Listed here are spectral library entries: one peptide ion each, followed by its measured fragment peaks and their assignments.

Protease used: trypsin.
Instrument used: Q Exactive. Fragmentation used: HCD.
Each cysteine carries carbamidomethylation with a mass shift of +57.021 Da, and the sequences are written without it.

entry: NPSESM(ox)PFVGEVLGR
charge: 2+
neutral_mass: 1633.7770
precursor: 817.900
mz_values: [120.081, 127.087, 129.102, 130.086, 133.043, 136.076, 141.102, 143.118, 147.113, 155.081, 169.097, 175.119, 183.114, 186.123, 195.076, 201.123, 204.134, 207.112, 212.103, 215.138, 223.108, 228.134, 232.141, 235.107, 242.150, 243.133, 251.102, 254.149, 281.126, 290.080, 301.117, 317.218, 325.188, 345.226, 350.171, 353.219, 373.140, 403.160, 410.167, 421.207, 428.173, 429.197, 430.303, 444.295, 454.707, 486.230, 501.272, 502.756, 504.244, 522.253, 542.289, 598.320, 603.317, 630.359, 644.241, 662.234, 695.310, 696.315, 697.330, 703.342, 711.413, 714.459, 729.434, 757.028, 760.875, 764.911, 777.397, 785.894, 795.902, 808.904, 809.408, 810.343, 811.320, 829.486, 859.427, 885.522, 886.503, 921.545, 923.486, 933.421, 942.439, 972.524, 973.546, 981.471, 996.411, 996.597, 997.402, 997.584, 1013.595, 1014.568, 1075.506, 1080.565, 1113.638, 1120.582, 1143.623, 1207.615, 1214.681, 1272.659, 1285.709, 1336.654]
intensity_values: [9, 4, 13, 5, 5, 12, 4, 8, 8, 5, 4, 11, 4, 6, 4, 6, 23, 5, 11, 6, 11, 4, 6, 4, 4, 7, 22, 6, 4, 7, 5, 10, 4, 5, 14, 4, 7, 4, 7, 5, 4, 8, 5, 3, 4, 6, 5, 6, 10, 5, 4, 100, 8, 15, 6, 4, 4, 6, 3, 14, 4, 5, 4, 5, 10, 23, 3, 8, 4, 6, 7, 6, 5, 4, 8, 6, 15, 15, 4, 4, 4, 4, 43, 4, 5, 5, 4, 8, 4, 12, 4, 4, 6, 5, 7, 10, 8, 4, 5, 5]
assignment: ["F immonium", null, null, null, null, null, null, null, null, null, null, "y1", null, null, "b2-NH3", null, null, null, "b2", null, null, null, "y2", null, null, null, null, null, "b3-H2O", null, null, null, null, "y3", null, null, null, null, "b4-H2O", null, "b4", null, null, "y4", null, null, null, null, null, null, null, null, null, "y6", "b6-H2O", null, null, null, null, "y13-H2O++", "y7-H2O", null, null, null, "y14++", null, null, "precursor-CH4SO++", null, null, null, null, null, null, null, null, null, null, null, null, null, null, "y9", null, null, null, null, null, null, null, null, null, null, "y10", "y11-CH4SO", "y11", null, "y12-CH4SO", null, "y12"]
Conf.: confident, 99%